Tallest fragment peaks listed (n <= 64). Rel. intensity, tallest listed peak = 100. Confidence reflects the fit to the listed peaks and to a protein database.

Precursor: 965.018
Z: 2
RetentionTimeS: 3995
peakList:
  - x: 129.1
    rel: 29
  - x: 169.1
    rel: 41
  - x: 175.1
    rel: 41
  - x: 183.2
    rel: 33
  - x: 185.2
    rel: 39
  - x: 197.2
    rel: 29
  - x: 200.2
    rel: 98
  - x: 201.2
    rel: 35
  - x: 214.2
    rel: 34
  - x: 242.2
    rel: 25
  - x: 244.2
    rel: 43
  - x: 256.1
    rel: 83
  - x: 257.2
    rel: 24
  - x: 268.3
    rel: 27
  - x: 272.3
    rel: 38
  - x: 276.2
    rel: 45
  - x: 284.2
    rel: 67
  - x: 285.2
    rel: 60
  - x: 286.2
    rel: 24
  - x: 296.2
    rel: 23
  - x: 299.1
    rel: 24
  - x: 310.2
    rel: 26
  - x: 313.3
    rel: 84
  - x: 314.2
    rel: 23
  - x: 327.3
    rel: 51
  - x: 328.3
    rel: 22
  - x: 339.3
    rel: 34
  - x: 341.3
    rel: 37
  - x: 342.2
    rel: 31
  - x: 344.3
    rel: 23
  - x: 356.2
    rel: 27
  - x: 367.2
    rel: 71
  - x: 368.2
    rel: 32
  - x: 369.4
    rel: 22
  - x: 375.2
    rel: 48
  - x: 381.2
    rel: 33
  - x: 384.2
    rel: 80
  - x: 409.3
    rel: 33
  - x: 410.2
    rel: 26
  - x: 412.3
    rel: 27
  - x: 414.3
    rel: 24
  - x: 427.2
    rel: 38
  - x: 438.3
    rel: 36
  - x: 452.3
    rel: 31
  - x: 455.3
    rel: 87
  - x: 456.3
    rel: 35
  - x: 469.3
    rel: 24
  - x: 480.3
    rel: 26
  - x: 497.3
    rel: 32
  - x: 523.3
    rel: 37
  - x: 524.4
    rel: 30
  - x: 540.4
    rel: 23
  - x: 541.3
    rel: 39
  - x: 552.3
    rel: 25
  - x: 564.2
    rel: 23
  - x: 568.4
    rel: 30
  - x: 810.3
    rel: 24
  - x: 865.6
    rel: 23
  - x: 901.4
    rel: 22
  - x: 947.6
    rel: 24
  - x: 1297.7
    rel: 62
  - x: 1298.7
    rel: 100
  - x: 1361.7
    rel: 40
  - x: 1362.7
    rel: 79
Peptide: AQLAALPASQITSINM(+15.99)QR
Posterior probability: 90%
Alternative assignments: nothing close
Explained intensity: 29% | Residues whose order the peaks leave open: A1-Q2, P7-I14, N15-Q17
Assignments: 175.1 y1 | 564.2 y4 | 1361.7 y12 | 200.2 b2 | 313.3 b3 | 384.2 b4 | 455.3 b5 | 568.4 b6 | 296.2 b3-NH3 | 367.2 b4-NH3 | 438.3 b5-NH3 | 356.2 a4 | 540.4 a6 | 865.6 y7 or y16++ | 456.3 b5 isotope

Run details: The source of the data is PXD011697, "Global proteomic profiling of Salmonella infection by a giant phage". The biological source of the sample is Salmonella phage SPN3US. Experimental condition: material: cells; medium: M9CA medium with glucose. The protease used was trypsin. Note that the instrument was Orbitrap Fusion Lumos. MS2 resolution: low (0.5 m/z tolerance).